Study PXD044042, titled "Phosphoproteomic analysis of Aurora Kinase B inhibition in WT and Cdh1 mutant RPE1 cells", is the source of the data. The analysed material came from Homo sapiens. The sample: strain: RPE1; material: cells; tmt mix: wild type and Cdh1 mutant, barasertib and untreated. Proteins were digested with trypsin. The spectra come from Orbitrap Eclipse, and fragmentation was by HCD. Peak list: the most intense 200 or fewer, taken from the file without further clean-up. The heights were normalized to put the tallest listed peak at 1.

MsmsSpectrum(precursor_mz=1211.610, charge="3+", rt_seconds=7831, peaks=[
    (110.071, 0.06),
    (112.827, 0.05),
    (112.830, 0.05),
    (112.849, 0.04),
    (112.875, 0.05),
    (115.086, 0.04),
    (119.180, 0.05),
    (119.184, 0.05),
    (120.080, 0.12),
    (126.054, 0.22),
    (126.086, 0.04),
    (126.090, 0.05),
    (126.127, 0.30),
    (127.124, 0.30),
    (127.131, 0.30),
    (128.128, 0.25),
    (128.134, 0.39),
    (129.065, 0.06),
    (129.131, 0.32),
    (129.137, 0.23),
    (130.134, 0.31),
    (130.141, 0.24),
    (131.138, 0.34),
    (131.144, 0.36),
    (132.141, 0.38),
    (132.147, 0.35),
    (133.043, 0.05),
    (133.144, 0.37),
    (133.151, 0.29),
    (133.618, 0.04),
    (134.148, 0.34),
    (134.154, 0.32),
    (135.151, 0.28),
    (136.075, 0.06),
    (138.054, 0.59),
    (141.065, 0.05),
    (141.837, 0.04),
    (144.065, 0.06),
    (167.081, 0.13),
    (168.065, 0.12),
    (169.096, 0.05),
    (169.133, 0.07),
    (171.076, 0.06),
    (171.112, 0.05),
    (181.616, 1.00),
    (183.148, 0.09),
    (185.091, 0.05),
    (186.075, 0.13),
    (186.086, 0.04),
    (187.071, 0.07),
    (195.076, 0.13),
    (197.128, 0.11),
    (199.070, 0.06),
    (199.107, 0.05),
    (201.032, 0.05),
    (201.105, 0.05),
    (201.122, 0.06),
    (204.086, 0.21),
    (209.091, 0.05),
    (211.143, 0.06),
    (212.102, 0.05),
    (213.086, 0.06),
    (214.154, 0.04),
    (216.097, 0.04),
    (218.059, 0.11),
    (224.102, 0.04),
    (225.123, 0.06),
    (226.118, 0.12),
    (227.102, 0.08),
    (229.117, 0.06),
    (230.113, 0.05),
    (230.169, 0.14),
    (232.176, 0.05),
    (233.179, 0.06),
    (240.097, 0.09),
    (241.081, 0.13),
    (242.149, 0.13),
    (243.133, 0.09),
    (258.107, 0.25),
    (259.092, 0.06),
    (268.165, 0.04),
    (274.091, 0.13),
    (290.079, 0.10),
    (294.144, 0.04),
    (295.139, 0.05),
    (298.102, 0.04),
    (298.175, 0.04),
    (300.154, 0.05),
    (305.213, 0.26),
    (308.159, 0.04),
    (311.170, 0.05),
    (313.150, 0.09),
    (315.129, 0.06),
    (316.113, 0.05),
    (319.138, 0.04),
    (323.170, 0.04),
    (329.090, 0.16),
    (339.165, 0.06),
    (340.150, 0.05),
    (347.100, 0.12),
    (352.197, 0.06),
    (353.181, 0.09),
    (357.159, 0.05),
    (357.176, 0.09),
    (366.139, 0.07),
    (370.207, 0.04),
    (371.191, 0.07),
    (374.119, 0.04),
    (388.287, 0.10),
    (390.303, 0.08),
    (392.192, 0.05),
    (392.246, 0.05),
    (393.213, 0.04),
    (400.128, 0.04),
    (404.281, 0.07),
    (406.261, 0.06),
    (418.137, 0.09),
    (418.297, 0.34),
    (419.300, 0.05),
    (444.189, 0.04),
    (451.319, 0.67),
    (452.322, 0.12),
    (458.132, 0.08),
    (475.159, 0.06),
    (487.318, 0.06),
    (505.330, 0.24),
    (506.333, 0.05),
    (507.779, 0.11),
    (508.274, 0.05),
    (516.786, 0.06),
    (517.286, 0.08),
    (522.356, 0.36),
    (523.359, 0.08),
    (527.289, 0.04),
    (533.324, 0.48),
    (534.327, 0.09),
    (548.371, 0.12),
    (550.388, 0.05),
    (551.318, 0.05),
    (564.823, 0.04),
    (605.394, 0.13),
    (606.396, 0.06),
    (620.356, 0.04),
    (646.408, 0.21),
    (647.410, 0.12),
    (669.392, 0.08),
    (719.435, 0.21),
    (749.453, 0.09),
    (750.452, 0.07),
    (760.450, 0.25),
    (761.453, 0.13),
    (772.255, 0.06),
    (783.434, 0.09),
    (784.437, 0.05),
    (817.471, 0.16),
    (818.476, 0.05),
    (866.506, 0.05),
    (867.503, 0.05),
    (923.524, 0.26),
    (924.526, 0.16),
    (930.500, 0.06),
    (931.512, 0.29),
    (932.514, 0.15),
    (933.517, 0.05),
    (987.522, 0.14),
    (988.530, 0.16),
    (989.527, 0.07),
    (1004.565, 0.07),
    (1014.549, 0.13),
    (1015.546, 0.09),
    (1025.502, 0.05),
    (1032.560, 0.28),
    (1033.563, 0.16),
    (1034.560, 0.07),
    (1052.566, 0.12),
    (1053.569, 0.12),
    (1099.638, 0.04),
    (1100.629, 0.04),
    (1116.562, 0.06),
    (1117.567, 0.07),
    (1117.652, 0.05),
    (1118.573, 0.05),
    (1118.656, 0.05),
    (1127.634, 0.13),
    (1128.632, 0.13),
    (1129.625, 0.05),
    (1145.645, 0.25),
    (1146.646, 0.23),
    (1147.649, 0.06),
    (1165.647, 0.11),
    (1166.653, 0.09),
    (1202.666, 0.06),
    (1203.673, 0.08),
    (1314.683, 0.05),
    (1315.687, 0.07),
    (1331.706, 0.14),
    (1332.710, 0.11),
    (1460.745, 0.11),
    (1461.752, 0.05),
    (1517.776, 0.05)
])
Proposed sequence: [TMTpro]-LDLNGNTLGEEGC[Carbamidomethyl]EQLQEVLEGFNM[Oxidation]AK[TMTpro]
Confidence: confident
Could also be: n/a
PTMs: a TMTpro tag on the N-terminus, carbamidomethylation on C13, oxidation on M25 and a TMTpro tag on K27
Molecular formula: C142[13C]14H252N36[15N]4O54S2
Share of listed intensity explained: 65%
Backbone bonds with an ion: 19 of 26
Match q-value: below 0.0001
Precursor neutral mass: 3631.808 Da
Labelled peaks: y1 at 451.319, b2 at 533.324, reporter ion at 128.134, reporter ion at 132.141, reporter ion at 133.144, reporter ion at 131.144, y2 at 522.356, reporter ion at 132.147, b1 at 418.297, reporter ion at 134.148, reporter ion at 131.138, reporter ion at 129.131, reporter ion at 134.154, reporter ion at 130.134, reporter ion at 127.131, reporter ion at 127.124, reporter ion at 126.127, reporter ion at 133.151, b6 at 931.512, b7 at 1032.560, reporter ion at 135.151, y6-CH4SO at 923.524, whole tag at 305.213, b4 at 760.450, b8 at 1145.645, reporter ion at 128.128, a2 at 505.330, reporter ion at 130.141, b8 iso1 at 1146.646, reporter ion at 129.137, b3 at 646.408, y4-CH4SO at 719.435, int. EGC[Carbamidomethyl]-H2O at 329.090, y6 iso1 at 988.530, b7 iso1 at 1033.563, y6-CH4SO iso1 at 924.526, b5 at 817.471, b6 iso1 at 932.514, b10 at 1331.706, y6 at 987.522, b8-H2O iso1 at 1128.632, b4 iso1 at 761.453, b7-H2O at 1014.549, b8-H2O at 1127.634, y3-CH4SO at 605.394, y1 iso1 at 452.322, imm. F at 120.080, int. EGC[Carbamidomethyl] at 347.100, y7-CH4SO at 1052.566, y7-CH4SO iso1 at 1053.569, b3 iso1 at 647.410, b11 at 1460.745, y8-CH4SO at 1165.647, b10 iso1 at 1332.710, b7-H2O iso1 at 1015.546, int. C[Carbamidomethyl]EQ at 418.137, b2 iso1 at 534.327, y4 at 783.434, y8-CH4SO iso1 at 1166.653, int. EQL-H2O at 353.181, int. QEV at 357.176, y2 iso1 at 523.359, a1 at 390.303, b9 iso1 at 1203.673, y3 at 669.392, b7 iso2 at 1034.560, a7 at 1004.565, y7 iso1 at 1117.567, int. EQL at 371.191, y6 iso2 at 989.527, b10-NH3 iso1 at 1315.687, b8 iso2 at 1147.649, b9 at 1202.666, y5 at 930.500, y7 at 1116.562, int. GC[Carbamidomethyl]EQ at 475.159, int. QEV-H2O at 339.165, y3-CH4SO iso1 at 606.396, b11 iso1 at 1461.752, y5-CH4SO at 866.506, b1 iso1 at 419.300, int. GEE at 316.113, y7 iso2 at 1118.573, y5-CH4SO iso1 at 867.503, y4 iso1 at 784.437, int. LGE at 300.154, b12 at 1517.776, a2 iso1 at 506.333, a8 at 1117.652, b10-NH3 at 1314.683, b5 iso1 at 818.476, b6 iso2 at 933.517, a8 iso1 at 1118.656, imm. C(cam) at 133.043, int. GFN at 319.138, int. GEE-H2O at 298.102, int. C[Carbamidomethyl]EQ-H2O at 400.128, int. QLQ at 370.207